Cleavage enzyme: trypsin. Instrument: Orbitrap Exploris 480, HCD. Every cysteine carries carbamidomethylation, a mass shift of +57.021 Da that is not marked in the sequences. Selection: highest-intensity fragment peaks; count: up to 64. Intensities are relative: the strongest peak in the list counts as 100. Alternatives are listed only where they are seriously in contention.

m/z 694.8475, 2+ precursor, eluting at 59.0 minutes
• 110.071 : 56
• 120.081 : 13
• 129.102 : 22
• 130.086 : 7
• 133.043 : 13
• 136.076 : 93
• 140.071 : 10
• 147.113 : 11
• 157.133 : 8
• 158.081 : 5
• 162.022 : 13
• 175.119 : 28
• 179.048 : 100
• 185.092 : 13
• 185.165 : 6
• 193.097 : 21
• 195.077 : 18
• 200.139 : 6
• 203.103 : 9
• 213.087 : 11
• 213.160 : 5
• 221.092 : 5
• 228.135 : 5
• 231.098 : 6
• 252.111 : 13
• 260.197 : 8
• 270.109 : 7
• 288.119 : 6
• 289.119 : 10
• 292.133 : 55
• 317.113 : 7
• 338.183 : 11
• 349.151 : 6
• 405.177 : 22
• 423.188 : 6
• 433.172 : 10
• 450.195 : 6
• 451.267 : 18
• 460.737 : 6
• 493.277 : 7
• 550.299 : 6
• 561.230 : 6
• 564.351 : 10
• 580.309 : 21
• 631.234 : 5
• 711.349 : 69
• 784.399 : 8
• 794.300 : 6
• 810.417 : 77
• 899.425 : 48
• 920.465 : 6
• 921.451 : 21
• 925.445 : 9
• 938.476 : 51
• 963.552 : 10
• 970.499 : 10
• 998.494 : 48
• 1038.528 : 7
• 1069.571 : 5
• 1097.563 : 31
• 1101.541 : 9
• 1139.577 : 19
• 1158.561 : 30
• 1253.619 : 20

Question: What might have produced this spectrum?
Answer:
#1 LIEHGYADVVLC [0.99]

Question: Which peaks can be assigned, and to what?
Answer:
110.071 immonium H
133.043 immonium C(cam)
136.076 immonium Y
179.048 y1
292.133 y2
493.277 b4
550.299 b5
784.399 b7
899.425 b8
970.499 a9
998.494 b9
1069.571 a10
1097.563 b10

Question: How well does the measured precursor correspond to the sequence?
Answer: The calculated m/z equals 694.8476; accordingly, the error equals -0.1 ppm.

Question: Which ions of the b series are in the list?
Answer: b4, b5, b7, b8, b9 and b10.